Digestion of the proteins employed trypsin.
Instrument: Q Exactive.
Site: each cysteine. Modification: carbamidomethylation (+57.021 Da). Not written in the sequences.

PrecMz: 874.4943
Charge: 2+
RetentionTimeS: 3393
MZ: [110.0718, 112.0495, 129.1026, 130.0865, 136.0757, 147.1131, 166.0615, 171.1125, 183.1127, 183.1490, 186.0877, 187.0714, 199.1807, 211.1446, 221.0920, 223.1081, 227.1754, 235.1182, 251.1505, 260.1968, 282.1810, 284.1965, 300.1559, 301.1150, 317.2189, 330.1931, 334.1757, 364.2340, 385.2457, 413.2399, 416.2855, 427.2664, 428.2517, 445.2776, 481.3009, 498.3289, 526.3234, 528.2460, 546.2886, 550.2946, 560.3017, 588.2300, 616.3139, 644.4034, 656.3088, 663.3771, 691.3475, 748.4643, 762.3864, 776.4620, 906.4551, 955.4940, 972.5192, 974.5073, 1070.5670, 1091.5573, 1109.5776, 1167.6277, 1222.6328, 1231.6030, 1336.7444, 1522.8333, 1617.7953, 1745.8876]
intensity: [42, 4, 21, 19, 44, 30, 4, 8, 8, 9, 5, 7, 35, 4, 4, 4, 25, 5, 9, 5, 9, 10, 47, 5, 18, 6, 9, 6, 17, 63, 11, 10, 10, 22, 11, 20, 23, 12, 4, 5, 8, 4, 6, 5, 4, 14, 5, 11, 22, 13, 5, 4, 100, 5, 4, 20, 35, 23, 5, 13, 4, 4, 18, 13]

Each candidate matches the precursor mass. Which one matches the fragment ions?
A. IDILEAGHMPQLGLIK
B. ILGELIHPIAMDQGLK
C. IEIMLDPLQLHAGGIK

Option: B; peptide: ILGELIHPIAMDQGLK.

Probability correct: 0.99
Peak assignments:
immonium H: 110.0718
y1-18: 129.1026
y1-17: 130.0865
y1: 147.1131
PI-28 internal: 183.1490
QG internal: 186.0877
GE internal: 187.0714
a2: 199.1807
PI internal: 211.1446
b2: 227.1754
HP internal: 235.1182
IH internal: 251.1505
y2: 260.1968
PIA internal: 282.1810
b3: 284.1965
LGE internal: 300.1559
DQG internal: 301.1150
y3: 317.2189
LIH internal: 364.2340
a4: 385.2457
b4: 413.2399
y4-18: 427.2664
y4-17: 428.2517
y4: 445.2776
a5: 498.3289
b5: 526.3234
PIAMD internal: 528.2460
y10-18(2+): 546.2886
y5: 560.3017
PIAMDQ internal: 656.3088
y6: 691.3475
y7: 762.3864
b7: 776.4620
y9-17: 955.4940
y9: 972.5192
y10-18: 1091.5573
y10: 1109.5776
Another precursor seems to contribute: IGYANPDLM[Oxidation]DLDVGIK, 2+, precursor 875.44. Ions: b2 171.1125, b3 334.1757, y4 416.2855, b6 616.3139, y8 906.4551